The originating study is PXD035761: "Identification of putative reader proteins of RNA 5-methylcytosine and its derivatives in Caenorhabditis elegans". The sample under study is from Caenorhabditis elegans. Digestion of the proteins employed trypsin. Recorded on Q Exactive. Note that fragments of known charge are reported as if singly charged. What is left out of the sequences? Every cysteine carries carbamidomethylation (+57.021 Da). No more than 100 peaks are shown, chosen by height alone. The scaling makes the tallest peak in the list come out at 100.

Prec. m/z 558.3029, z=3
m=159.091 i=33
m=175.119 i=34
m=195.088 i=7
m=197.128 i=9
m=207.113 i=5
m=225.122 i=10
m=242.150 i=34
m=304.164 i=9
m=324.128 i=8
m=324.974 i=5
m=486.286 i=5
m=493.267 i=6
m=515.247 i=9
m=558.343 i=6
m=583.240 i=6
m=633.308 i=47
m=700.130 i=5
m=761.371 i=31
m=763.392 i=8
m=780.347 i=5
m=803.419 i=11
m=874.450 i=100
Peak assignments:
- 175.119: y1
- 304.164: y2
- 242.150: b3
What it could be:
1. IAGQLLM(ox)IEAEIAER (0.60)
Measured neutral mass: 1671.887 Da